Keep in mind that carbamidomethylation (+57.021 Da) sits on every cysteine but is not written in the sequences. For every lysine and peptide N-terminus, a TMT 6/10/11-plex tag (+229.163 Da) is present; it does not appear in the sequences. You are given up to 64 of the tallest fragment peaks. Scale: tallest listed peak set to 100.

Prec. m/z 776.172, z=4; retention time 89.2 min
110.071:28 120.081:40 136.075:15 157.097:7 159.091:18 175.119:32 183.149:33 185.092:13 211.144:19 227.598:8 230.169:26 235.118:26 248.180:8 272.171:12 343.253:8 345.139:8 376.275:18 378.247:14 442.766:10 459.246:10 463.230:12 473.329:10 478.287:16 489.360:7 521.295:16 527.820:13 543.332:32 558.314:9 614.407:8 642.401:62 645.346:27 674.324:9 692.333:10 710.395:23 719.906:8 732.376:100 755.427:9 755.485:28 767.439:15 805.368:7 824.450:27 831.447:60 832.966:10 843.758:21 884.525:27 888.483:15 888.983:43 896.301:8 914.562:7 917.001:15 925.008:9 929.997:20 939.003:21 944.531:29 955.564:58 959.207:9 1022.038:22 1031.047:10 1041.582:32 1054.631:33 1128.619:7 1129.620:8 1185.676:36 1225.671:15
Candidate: LAEVLEAVMPHLDQTPSPLVSSVFHR, probability 99%
Calculated mass: 3100.6582 Da | Matched intensity: 76% | Protein match: Ubiquitin conjugation factor E4 A (Ube4a, E9Q735) | Location: 680-705 | Taxon: Mus musculus | Measured neutral mass: 3100.659 Da
Fragment matches: 110.07 -> imm H; 120.08 -> imm F; 157.10 -> internal-PS-CO; 175.12 -> y1; 183.15 -> internal-PL-CO; 185.09 -> internal-PS; 211.14 -> internal-PL; 230.17 -> tag ion; 235.12 -> internal-PH; 343.25 -> b1; 345.14 -> internal-DQT; 459.25 -> y3; 463.23 -> internal-PHLD; 521.30 -> y9 2+; 543.33 -> b3; 558.31 -> y4; 614.41 -> a4; 642.40 -> b4; 645.35 -> y5; 692.33 -> internal-PHLDQT; 710.40 -> b11 2+; 732.38 -> y6; 755.49 -> b5; 824.45 -> b13 2+; 831.45 -> y7; 884.53 -> b6; 888.48 -> b14 2+; 930.00 -> b15-H2O 2+; 939.00 -> b15 2+; 944.53 -> y8; 955.56 -> b7; 1022.04 -> b17-H2O 2+; 1031.05 -> b17 2+; 1041.58 -> y9; 1054.63 -> b8; 1128.62 -> y10; 1129.62 -> y10 13C; 1185.68 -> b9; 1225.67 -> y11

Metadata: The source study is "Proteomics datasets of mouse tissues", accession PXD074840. The sample comes from Mus musculus. Recorded for this sample: strain: C57BL/6N; sex: male and female mixed in TMT set. Proteins were cut into peptides with trypsin. Instrument = Orbitrap Exploris 240; fragmentation = HCD.